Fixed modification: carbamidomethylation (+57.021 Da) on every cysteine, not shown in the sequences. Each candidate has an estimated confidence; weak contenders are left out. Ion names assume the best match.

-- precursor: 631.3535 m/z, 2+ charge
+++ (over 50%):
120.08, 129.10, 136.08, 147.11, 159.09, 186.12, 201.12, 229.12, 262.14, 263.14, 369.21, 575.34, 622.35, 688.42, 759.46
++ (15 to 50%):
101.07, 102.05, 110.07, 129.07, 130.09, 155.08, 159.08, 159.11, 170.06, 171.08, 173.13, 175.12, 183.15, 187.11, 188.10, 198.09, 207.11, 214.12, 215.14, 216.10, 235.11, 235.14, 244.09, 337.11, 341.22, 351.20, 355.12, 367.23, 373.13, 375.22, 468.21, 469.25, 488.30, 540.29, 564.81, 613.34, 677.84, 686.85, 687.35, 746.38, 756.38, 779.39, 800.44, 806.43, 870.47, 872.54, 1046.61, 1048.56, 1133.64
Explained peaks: 147.11 y(1) +K; 262.14 y(2) +D; 375.22 y(3) +I; 488.30 y(4) +L; 575.34 y(5) +S; 688.42 y(6) +L; 759.46 y(7) +A; 872.54 y(8) +L; 1046.61 y(10) +SS; 1133.64 y(11) +S; 216.10 b(2) +QS; 129.10 y(1)-H2O; 130.09 y(1)-NH3; 198.09 b(2)-H2O; 373.13 b(4)-NH3; 756.38 b(8)-H2O; 101.07 a(1); 188.10 a(2); 622.35 prec-H2O++
Leading candidate: QSSSLALSLIDK, probability 99%
Molecular formula: C54H96N14O20; Calculated monoisotopic mass: 1260.6925 Da; Error: -0.1 ppm; Backbone bonds with an ion: 10 of 11; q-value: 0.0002; Order not shown by the fragments: none

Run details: Organism: Actinia fragacea. The sample: extract: SDT buffer protein extract, trypsin digest. The digest was prepared with trypsin. Recorded on Q Exactive HF.